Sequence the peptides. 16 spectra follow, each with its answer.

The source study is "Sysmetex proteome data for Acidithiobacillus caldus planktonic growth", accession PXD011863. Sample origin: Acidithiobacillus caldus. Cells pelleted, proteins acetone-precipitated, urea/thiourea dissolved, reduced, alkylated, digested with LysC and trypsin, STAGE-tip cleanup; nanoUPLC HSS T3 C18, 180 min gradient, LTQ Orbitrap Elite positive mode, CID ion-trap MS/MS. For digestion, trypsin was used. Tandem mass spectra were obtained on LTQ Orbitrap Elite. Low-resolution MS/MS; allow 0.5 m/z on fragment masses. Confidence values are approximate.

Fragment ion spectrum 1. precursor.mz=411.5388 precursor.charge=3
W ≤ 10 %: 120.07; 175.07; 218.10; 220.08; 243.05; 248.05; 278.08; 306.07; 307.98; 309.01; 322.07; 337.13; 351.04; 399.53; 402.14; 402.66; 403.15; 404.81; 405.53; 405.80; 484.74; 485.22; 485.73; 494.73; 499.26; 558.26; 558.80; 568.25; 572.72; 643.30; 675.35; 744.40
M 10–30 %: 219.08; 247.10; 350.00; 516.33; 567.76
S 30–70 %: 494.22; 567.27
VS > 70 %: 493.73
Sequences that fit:
1. VFNQTTETHR, near certain, 99%
Precursor mass error: +0.0 ppm
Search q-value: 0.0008
Observed mass: 1231.595 Da
Ion assignments: 493.73 y8++, 567.27 y9++, 219.08 a2+, 247.10 b2+, 744.40 y6+, 120.07 imm F, 322.07 y5++, 175.07 y1+, 643.30 y5+

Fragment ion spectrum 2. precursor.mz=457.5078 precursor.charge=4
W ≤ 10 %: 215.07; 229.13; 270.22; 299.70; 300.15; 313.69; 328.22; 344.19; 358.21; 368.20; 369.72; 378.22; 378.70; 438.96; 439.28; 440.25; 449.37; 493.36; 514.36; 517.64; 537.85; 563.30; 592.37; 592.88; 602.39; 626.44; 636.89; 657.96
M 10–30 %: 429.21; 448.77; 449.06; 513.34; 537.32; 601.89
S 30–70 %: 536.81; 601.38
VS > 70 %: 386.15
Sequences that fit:
1. RLENLESQIAELQRK, very likely, 90%
Precursor mass error: +0.6 ppm
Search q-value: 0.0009
Observed mass: 1826.002 Da
Ion assignments: 536.81 y9++, 601.38 y10++, 513.34 b4+, 429.21 y7++, 378.22 b6++, 626.44 b5+, 514.36 b4+ 13C, 493.36 y8++, 270.22 b2+

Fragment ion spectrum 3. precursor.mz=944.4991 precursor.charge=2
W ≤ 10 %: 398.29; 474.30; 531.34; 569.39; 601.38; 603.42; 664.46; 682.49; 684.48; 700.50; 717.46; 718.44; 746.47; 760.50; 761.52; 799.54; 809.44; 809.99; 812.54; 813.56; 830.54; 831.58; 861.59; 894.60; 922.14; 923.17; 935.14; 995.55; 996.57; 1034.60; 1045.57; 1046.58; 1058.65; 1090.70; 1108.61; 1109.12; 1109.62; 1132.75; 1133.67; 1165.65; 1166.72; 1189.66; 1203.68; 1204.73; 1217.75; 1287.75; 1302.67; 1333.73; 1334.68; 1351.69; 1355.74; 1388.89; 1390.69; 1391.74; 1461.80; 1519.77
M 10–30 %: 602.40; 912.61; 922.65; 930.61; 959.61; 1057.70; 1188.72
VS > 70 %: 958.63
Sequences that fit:
1. VETGITVMVPPFVNAGEK, very likely, 90%
Precursor mass error: +1.3 ppm
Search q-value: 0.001
Observed mass: 1886.984 Da
Ion assignments: 958.63 y9+, 1188.72 y11+, 912.61 b9-H2O+, 930.61 b9+, 1057.70 y10+, 959.61 y9+ 13C, 813.56 b8-H2O+, 831.58 b8+, 682.49 b7-H2O+, 700.50 b7+, 1388.89 y13+, 830.54 y16++, 1287.75 y12+, 861.59 y8+, 1189.66 y11+ 13C, 746.47 y7-H2O+, 1058.65 y10+ 13C, 601.38 b6+

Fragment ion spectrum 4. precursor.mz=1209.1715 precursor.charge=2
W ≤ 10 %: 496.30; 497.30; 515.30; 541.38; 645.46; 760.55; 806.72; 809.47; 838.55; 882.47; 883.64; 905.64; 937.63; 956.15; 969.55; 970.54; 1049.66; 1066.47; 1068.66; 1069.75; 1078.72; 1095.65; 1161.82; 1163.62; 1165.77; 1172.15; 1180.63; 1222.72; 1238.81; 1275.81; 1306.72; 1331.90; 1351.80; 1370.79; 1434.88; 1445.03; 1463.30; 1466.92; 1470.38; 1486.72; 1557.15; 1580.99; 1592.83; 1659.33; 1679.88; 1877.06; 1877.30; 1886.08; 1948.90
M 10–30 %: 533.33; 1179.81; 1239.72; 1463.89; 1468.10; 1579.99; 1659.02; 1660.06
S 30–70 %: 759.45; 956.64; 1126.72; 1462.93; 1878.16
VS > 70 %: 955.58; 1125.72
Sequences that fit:
1. GLADLAPTVLDLLGLPVPEPMTGK, very likely, 90%
Precursor mass error: -0.1 ppm
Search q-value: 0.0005
Observed mass: 2416.328 Da
Ion assignments: 955.58 y9+, 1125.72 y11+, 759.45 y7+, 1462.93 b15+, 1126.72 y11+ 13C, 1659.02 b17+, 533.33 y5+, 1579.99 y15+, 1179.81 b12+, 1877.06 y18+, 760.55 y7+ 13C, 1445.03 b15-H2O+, 1180.63 b12+ 13C, 1068.66 y10+, 1351.80 y13+, 1466.92 y14+, 1238.81 y12+, 1275.81 b13-NH3+, 1434.88 a15+, 937.63 y9-H2O+, 1049.66 b11-NH3+, 1580.99 y15+ 13C, 1069.75 y10+ 13C, 1161.82 b12-H2O+, 515.30 y5-H2O+, 838.55 b9+, 645.46 y6-NH3+, 541.38 b6+, 1331.90 b14-H2O+

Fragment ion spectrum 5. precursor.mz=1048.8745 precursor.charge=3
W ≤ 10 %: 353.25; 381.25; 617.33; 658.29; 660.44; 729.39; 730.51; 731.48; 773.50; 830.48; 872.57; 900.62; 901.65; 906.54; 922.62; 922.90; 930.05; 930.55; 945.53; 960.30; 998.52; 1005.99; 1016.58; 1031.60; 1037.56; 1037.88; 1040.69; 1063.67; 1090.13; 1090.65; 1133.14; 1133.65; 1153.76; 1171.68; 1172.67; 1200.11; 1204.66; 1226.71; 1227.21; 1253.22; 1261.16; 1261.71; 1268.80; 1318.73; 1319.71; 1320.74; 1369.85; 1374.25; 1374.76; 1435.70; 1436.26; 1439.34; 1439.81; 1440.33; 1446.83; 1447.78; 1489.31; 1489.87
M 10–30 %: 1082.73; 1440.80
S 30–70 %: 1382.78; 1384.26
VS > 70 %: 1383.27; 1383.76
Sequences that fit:
1. PAVIPTDSVGLVHPQTVDFPEPLTLEC[Carbamidomethyl]GR, very likely, 90%
Precursor mass error: +1.8 ppm
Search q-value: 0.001
Observed mass: 3143.602 Da
Ion assignments: 1383.76 b14+, 1382.78 y25++, 1318.73 y11+, 1319.71 y11+ 13C, 1268.80 b13-H2O+, 381.25 b4+, 1439.34 y26++, 998.52 y17++, 1171.68 y10+, 945.53 y8+, 1133.14 y20++, 617.33 y5-NH3+, 930.05 y16++

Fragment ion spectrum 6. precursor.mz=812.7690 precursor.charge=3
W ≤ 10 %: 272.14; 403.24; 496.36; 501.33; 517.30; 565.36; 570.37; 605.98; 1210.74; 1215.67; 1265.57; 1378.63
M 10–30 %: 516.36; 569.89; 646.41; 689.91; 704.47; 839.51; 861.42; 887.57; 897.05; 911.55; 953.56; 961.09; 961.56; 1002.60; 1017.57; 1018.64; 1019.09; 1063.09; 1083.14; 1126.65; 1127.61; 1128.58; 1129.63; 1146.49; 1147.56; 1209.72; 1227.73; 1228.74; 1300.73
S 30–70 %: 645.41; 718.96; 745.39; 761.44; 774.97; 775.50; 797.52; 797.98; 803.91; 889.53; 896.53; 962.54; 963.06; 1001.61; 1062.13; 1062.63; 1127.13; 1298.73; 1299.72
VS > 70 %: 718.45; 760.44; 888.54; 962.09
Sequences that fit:
1. ALESITLDREVAHLKDELMPR, near certain, 99%
Precursor mass error: +0.4 ppm
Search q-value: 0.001
Observed mass: 2435.285 Da
Ion assignments: 888.54 y7+, 760.44 y6+, 962.09 y16++, 718.45 b13++, 774.97 b14++, 645.41 y5+, 1298.73 b12+, 797.52 y13++, 1001.61 y8+, 761.44 y6+ 13C, 889.53 y7+ 13C, 1062.13 y18++, 1299.72 b12+ 13C, 896.53 b16++, 516.36 y4+, 961.09 b17++, 1002.60 y8+ 13C, 646.41 y5+ 13C, 1126.65 y19++, 1083.14 b19++, 569.89 y9++, 911.55 y15++, 1018.64 y17++, 887.57 b16-H2O++, 1017.57 b18++, 1227.73 b11+, 1228.74 b11+ 13C, 1209.72 y10+, 272.14 y2+, 501.33 y8++, 403.24 y3+, 517.30 y4+ 13C, 496.36 b5-H2O+

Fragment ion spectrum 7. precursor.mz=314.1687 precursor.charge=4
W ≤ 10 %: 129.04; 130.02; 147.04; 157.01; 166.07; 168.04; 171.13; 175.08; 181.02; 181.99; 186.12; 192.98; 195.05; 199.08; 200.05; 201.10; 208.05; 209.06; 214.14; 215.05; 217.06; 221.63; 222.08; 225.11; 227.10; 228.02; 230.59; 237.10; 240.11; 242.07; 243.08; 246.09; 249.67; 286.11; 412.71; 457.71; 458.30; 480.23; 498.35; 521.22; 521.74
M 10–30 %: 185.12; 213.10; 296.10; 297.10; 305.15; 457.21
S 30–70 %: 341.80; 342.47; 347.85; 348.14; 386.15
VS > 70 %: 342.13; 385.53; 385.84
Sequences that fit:
1. VLQMHANERR, near certain, 99%
Precursor mass error: -0.1 ppm
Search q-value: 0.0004
Observed mass: 1252.646 Da
Ion assignments: 385.84 y9+++, 348.14 y8+++, 185.12 a2+, 305.15 b5++, 296.10 b5-H2O++, 457.21 y7++, 213.10 b2+, 175.08 y1+, 521.22 y8++

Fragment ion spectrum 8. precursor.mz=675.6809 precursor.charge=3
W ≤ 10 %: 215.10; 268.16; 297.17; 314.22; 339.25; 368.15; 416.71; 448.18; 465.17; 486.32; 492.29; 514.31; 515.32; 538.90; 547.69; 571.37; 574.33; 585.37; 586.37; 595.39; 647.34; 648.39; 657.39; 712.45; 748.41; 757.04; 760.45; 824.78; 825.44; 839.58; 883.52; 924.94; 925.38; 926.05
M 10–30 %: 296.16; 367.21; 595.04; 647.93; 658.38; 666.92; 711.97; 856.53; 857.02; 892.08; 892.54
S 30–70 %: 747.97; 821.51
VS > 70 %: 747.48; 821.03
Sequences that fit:
1. ELAAFAQFASDLDEITRK, very likely, 90%
Precursor mass error: -0.3 ppm
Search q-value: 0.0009
Observed mass: 2024.021 Da
Ion assignments: 747.48 y13++, 821.03 y14++, 892.08 y16++, 367.21 b4-H2O+, 711.97 y12++, 856.53 y15++ or y7-H2O+, 595.04 y16+++, 296.16 b3-H2O+, 647.93 y11++, 514.31 b5-H2O+, 585.37 b6-H2O+, 515.32 b5-H2O+ 13C, 538.90 y9++, 574.33 y10++, 368.15 b4-H2O+ 13C, 314.22 b3+

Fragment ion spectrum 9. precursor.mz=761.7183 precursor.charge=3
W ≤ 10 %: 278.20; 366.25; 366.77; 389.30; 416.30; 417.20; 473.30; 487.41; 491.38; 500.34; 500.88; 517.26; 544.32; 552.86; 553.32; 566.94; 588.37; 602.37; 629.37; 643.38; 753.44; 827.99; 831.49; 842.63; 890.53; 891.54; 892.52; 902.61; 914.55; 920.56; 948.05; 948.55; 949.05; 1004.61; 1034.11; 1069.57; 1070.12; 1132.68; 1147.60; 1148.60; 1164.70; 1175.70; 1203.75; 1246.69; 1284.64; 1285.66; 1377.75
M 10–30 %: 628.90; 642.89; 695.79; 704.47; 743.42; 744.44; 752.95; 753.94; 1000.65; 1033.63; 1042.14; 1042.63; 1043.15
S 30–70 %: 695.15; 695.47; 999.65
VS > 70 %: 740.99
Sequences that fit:
1. GDGLIYRDEAGHPLVWDLEK, very likely, 90%
Precursor mass error: -0.0 ppm
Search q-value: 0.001
Observed mass: 2282.133 Da
Ion assignments: 999.65 y8+, 704.47 y18+++, 1000.65 y8+ 13C, 642.89 b12++, 1004.61 b18++, 948.05 b17++, 500.34 y8++, 1284.64 b12+, 1147.60 b11+, 914.55 y15++, 902.61 y7+, 1285.66 b12+ 13C, 1246.69 y11-H2O+, 1148.60 b11+ 13C, 389.30 y3+

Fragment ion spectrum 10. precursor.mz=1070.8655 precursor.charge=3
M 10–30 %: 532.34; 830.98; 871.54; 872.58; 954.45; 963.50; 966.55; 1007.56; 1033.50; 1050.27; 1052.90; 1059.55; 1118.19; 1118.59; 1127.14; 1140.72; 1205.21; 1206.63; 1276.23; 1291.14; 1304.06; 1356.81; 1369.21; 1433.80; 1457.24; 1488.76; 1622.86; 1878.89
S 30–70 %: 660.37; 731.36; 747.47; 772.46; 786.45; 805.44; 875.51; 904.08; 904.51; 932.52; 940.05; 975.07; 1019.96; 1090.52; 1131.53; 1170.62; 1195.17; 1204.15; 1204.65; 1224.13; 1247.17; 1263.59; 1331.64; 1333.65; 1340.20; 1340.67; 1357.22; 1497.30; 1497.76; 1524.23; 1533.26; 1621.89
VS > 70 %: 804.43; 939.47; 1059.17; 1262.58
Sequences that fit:
1. GAVASLMAAVSTLLQHAGAGAAGDGTGAGSGAGEQAK, near certain, 99%
Precursor mass error: +0.4 ppm
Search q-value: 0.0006
Observed mass: 3209.575 Da
Ion assignments: 804.43 y9+, 939.47 b21++, 1262.58 y15+, 932.52 y11+, 1621.89 b17+, 875.51 y10+ or b19++, 1497.30 b35++, 1263.59 y15+ 13C, 1204.15 b28++, 1019.96 y24++, 1170.62 y27++, 660.37 y7+, 747.47 y8+, 1340.20 b32++, 1090.52 y13+, 1333.65 y16+, 904.08 b20++, 975.07 b22++, 1195.17 b28-H2O++, 772.46 b9+, 731.36 y18++, 805.44 y9+ 13C, 1291.14 y30++, 1356.81 y31++, 1033.50 y12+, 871.54 b10+, 1276.23 b30++, 1622.86 b17+ 13C, 954.45 y23-H2O++, 963.50 y23++, 1127.14 y26++, 830.98 y21++ or b18-H2O++, 1118.19 y26-H2O++, 1059.55 b12+, 532.34 y5+

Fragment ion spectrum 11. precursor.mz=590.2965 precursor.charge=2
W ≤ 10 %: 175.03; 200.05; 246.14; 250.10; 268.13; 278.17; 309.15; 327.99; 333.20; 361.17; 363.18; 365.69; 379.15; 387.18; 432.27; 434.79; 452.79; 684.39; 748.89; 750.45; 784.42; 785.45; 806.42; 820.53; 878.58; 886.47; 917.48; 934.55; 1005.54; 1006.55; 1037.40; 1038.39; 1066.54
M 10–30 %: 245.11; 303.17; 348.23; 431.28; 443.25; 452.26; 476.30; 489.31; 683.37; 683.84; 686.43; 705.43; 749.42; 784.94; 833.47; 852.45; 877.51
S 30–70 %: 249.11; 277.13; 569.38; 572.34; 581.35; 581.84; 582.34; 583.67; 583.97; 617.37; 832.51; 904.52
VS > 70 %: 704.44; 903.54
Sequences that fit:
1. LYAQSWQGAR, near certain, 99%
Precursor mass error: -4.1 ppm
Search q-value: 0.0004
Observed mass: 1178.578 Da
Ion assignments: 903.54 y8+, 704.44 y6+, 581.35 prec-H2O++, 617.37 y5+, 277.13 b2+, 832.51 y7+, 249.11 a2+, 904.52 y8+ 13C, 705.43 y6+ 13C, 431.28 y4+, 303.17 y3+, 452.26 y8++, 476.30 b4+, 877.51 b7+, 348.23 b3+, 686.43 y6-H2O+, 749.42 b6+, 833.47 y7+ 13C, 443.25 y8-H2O++, 1005.54 b9+, 878.58 b7+ 13C, 1066.54 y9+, 886.47 y8-NH3+, 309.15 y5++, 175.03 y1+, 1006.55 b9+ 13C, 750.45 b6+ 13C, 432.27 y4+ 13C, 934.55 b8+, 917.48 b8-NH3+

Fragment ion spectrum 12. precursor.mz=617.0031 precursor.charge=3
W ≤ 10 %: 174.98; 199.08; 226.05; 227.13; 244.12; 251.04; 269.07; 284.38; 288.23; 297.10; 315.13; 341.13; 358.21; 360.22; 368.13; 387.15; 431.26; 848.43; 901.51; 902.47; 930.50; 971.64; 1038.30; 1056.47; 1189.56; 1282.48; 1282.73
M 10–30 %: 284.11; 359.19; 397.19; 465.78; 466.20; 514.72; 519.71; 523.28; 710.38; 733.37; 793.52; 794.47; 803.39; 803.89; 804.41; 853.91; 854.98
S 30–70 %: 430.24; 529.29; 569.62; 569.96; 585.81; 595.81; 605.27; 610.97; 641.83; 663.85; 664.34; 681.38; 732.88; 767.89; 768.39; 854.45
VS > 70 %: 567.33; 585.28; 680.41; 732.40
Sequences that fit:
1. AATAAHHSATHLLHAALR, near certain, 99%
Precursor mass error: +0.4 ppm
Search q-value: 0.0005
Observed mass: 1847.987 Da
Ion assignments: 680.41 y6+, 585.28 b12++, 567.33 y5+, 732.40 y13++, 569.62 y16+++, 664.34 y12++, 595.81 y11++, 610.97 prec-H2O+++, 767.89 y14++, 681.38 y6+ 13C, 430.24 y4+, 854.45 y16++, 641.83 b13++, 803.39 y15++, 523.28 b6+, 519.71 b11-H2O++, 465.78 y8++, 793.52 y7+, 710.38 b14++, 794.47 y7+ 13C, 397.19 y7++ or y11+++, 359.19 y3+, 284.11 y5++, 226.05 b3-H2O+, 1056.47 b11+, 297.10 b4-H2O+, 431.26 y4+ 13C, 358.21 a5+, 1189.56 y11+, 901.51 b10-H2O+, 315.13 b4+, 1282.48 b13+, 288.23 y2+, 930.50 y8+, 174.98 y1+, 244.12 b3+

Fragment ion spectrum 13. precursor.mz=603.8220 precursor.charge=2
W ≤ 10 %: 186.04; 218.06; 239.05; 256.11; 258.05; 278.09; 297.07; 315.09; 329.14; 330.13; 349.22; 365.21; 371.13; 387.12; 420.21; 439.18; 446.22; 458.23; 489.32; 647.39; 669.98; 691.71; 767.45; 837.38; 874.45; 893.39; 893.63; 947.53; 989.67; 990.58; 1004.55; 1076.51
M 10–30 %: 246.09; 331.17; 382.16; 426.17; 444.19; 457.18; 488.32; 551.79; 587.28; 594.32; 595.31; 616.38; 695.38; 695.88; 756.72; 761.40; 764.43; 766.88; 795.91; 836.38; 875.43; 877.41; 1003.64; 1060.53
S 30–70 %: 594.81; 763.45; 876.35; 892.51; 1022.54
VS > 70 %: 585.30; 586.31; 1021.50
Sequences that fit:
1. GKEEFGLDLAK, near certain, 99%
Precursor mass error: +0.2 ppm
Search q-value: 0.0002
Observed mass: 1205.629 Da
Ion assignments: 1021.50 y9+, 763.45 y7+, 594.81 prec-H2O++, 1022.54 y9+ 13C, 892.51 y8+, 876.35 b8+, 616.38 y6+, 331.17 y3+, 1060.53 b10+, 764.43 y7+ 13C, 877.41 b8+ 13C, 444.19 b4+, 382.16 y7++, 426.17 b4-H2O+, 875.43 y8-NH3+, 761.40 b7+, 874.45 y8-H2O+, 186.04 b2+, 315.09 b3+, 446.22 y4+, 297.07 b3-H2O+, 893.39 y8+ 13C, 218.06 y2+, 989.67 b9+

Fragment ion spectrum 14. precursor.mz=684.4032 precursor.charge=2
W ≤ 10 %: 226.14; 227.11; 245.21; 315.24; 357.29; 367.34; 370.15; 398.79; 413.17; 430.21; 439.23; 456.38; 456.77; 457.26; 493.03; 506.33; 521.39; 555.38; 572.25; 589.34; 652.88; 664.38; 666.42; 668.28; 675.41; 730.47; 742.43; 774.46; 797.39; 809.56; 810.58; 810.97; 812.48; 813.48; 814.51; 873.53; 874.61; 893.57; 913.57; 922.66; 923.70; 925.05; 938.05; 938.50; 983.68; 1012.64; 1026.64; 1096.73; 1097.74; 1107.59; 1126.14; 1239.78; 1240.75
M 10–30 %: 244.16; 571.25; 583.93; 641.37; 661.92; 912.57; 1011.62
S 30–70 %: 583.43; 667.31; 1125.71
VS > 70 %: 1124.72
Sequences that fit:
1. SDQVVRGAVVLPK, near certain, 99%
Precursor mass error: -1.0 ppm
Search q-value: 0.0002
Observed mass: 1366.792 Da
Ion assignments: 1124.72 b11+, 583.43 y11++, 1125.71 b11+ 13C, 667.31 b6-H2O+, 641.37 y12++, 1011.62 b10+, 244.16 y2+, 912.57 b9+, 1012.64 b10+ 13C, 666.42 y7-NH3+, 675.41 prec-H2O++, 668.28 b6-H2O+ 13C, 226.14 y2-H2O+, 357.29 y3+, 1096.73 a11+, 555.38 y5+, 913.57 b9+ 13C, 813.48 b8+, 456.38 y4+, 456.77 b9++, 506.33 b10++, 742.43 b7+, 814.51 b8+ 13C

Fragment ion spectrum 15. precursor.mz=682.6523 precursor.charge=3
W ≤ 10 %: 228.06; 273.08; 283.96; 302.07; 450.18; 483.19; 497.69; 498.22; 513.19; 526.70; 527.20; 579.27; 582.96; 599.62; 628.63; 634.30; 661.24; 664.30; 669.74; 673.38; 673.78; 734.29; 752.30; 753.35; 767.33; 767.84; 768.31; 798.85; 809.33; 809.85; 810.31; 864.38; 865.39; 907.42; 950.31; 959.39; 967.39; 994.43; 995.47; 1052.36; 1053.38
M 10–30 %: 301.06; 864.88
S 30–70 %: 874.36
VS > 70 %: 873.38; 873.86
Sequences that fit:
1. YHPDRNPGDSQAEERFK, near certain, 99%
Precursor mass error: -0.0 ppm
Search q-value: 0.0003
Observed mass: 2044.935 Da
Ion assignments: 873.86 y15++, 301.06 b2+, 864.38 y15-H2O++, 767.33 y13++, 994.43 y8+, 283.96 b2-NH3+, 579.27 y4+, 995.47 y8+ 13C, 273.08 a2+, 497.69 y8++, 450.18 y3+, 526.70 b9++, 1052.36 b9+, 734.29 b13++, 513.19 b4+, 1053.38 b9+ 13C

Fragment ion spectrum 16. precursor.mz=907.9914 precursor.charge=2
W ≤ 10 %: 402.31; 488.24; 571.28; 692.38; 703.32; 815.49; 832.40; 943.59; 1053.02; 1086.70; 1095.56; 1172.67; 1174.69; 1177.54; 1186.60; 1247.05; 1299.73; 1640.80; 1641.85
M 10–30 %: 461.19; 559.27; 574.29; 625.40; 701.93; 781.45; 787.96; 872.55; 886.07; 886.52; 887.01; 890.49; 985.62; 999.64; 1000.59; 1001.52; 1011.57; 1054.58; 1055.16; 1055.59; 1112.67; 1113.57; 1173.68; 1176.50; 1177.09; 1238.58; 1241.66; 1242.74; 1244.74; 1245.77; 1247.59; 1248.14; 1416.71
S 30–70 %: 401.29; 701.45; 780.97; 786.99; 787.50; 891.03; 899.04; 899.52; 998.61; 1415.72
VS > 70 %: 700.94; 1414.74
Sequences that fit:
1. LEGDRASTLGWIDLLR, near certain, 99%
Precursor mass error: -0.2 ppm
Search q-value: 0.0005
Observed mass: 1813.968 Da
Ion assignments: 700.94 y12++, 1414.74 b13+, 401.29 y3+, 786.99 y14++, 1415.72 b13+ 13C, 899.04 prec-H2O++, 1000.59 b10+, 1244.74 y11+, 872.55 y7+, 1245.77 y11+ 13C, 1173.68 y10+, 985.62 y8+, 1001.52 b10+ 13C, 625.40 b6-NH3+, 1174.69 y10+ 13C, 571.28 b5+, 1640.80 b15+, 1299.73 b12+, 1086.70 y9+, 1641.85 b15+ 13C, 402.31 y3+ 13C, 1186.60 b11+, 815.49 y6+, 943.59 b9+